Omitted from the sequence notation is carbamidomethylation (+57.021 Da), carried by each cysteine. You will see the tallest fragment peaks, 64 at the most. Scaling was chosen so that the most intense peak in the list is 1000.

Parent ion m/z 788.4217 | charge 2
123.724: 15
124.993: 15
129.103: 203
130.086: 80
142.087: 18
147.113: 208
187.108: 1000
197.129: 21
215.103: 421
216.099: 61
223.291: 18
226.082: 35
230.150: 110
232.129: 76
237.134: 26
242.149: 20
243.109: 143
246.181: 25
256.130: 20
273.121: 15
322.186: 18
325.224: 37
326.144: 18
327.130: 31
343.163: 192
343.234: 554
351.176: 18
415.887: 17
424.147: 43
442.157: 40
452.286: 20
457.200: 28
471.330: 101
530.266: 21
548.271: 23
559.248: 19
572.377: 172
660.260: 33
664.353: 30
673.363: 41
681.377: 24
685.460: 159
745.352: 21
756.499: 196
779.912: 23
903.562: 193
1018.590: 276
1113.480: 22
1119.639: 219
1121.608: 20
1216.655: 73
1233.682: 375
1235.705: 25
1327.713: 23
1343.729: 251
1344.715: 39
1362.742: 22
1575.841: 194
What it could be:
- DVQNTDFALTKPVK [very strong, 99%]
Modifications: none
Source protein: Uncharacterized protein (NVIE_003100, A0A060HCP5)
Residues whose order the peaks leave open: D1-V2
Annotated peaks: y1-H2O at 129.103; y1-NH3 at 130.086; y1 at 147.113; a2 at 187.108; internal PV at 197.129; b2 at 215.103; internal NT at 216.099; internal TK at 230.150; internal QN at 243.109; y2 at 246.181; y3-H2O at 325.224; b3 at 343.163; y3 at 343.234; y8++ at 452.286; b4 at 457.200; y4 at 471.330; y5 at 572.377; y12++ at 681.377; y6 at 685.460; y7 at 756.499; prec-NH3++ at 779.912; y8 at 903.562; y9 at 1018.590; y10 at 1119.639; y11-NH3 at 1216.655; y11 at 1233.682; y12-H2O at 1343.729; y12-NH3 at 1344.715; prec at 1575.841

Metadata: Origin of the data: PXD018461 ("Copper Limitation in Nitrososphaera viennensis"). Sample from Nitrososphaera viennensis EN76. The sample: strain: EN76; material: cells; treatment: copper limitation (TETA chelator); time: 13 days; extract: TRIzol protein extract. The digestion used trypsin. MS instrument: Q Exactive Plus. These are deconvoluted peaks, so an ion of higher charge, the precursor included, can appear at its 1+ m/z.